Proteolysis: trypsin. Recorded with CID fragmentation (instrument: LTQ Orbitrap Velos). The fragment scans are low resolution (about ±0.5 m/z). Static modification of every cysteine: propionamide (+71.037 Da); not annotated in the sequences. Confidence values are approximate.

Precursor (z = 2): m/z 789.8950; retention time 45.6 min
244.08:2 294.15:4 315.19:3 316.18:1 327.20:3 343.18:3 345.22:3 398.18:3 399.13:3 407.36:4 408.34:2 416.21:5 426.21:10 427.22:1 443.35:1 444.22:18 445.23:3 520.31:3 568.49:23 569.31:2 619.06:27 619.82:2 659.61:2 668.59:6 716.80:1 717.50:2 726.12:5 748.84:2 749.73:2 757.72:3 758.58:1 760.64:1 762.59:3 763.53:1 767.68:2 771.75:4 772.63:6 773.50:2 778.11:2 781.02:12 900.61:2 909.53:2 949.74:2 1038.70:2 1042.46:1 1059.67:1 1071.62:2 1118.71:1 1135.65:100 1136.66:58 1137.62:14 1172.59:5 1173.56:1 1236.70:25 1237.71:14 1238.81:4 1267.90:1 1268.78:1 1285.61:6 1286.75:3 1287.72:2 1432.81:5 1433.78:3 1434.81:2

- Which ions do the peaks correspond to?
  y2 +FK (294.15); y3 +L (407.36); y4 +L (520.31); y6 +NQ (762.59); y7 +M(ox) (909.53); y8 +E (1038.70); y9 +P (1135.65); y9^2 (568.49); y10 +T (1236.70); y10^2 (619.06); y11^2 +V (668.59); y12^2 +D (726.12); b3 +GAD (244.08); b4 +V (343.18); b5 +T (444.22); b11 (1172.59); b12 +L (1285.61); b5-H2O (426.21); a4 (315.19); a5 (416.21); parent-H2O^2 (781.02); b5-H2O isotope (427.22); b5 isotope (445.23); y6 isotope (763.53); y9 isotope (1136.66); b11 isotope (1173.56); y10 isotope (1237.71); b12 isotope (1286.75)

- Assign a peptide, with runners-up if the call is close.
  GADVTPEM(ox)NQLLFK
Certainty: high
Next best: nothing close